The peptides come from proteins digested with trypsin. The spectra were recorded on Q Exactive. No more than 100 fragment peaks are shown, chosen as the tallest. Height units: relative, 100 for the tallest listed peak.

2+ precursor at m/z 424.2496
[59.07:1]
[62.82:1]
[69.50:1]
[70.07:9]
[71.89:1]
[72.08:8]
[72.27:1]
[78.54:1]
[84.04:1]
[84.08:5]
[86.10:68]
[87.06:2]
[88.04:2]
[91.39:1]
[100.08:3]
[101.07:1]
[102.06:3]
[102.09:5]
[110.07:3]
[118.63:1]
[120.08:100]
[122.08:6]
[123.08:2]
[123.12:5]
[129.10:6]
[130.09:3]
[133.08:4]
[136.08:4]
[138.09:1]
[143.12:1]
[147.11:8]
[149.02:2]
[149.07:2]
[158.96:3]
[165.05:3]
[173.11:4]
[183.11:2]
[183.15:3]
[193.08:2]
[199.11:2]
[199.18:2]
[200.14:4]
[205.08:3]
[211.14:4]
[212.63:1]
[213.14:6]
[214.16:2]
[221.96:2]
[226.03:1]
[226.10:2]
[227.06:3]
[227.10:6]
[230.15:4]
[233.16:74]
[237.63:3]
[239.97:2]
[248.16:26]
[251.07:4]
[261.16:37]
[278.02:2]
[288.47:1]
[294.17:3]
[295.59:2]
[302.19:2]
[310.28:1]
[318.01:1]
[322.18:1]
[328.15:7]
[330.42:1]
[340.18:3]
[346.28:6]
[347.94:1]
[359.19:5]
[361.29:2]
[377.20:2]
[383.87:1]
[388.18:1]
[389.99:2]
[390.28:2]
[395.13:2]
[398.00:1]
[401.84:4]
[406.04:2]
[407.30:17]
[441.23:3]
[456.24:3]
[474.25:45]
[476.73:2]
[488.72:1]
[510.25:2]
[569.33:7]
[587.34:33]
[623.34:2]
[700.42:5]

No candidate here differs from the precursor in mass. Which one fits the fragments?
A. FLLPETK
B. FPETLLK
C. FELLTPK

A
Matches (b and y ions) = 9 for A, 3 for B and 2 for C.

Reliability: almost certain, 99%
Explained peaks: imm F at 120.08, a(2) at 233.16, imm L/I at 86.10, y(4) at 474.25, b(2) at 261.16, y(5) at 587.34, y(2) at 248.16, imm P at 70.07, y(1) at 147.11, int(PET) at 328.15, y(5)-18 at 569.33, y(1)-18 at 129.10, int(PE) at 227.10, imm K-17 at 84.08, y(6) at 700.42, y(3)-18 at 359.19, y(2)-18 at 230.15, int(LP) at 211.14, y(5)(2+) at 294.17, imm E at 102.06, y(1)-17 at 130.09, int(LPET) at 441.23, int(LP-28) at 183.15, int(LPE) at 340.18, y(4)-18 at 456.24, y(4)(2+) at 237.63, y(3) at 377.20, int(PE-28) at 199.11, imm E-18 at 84.04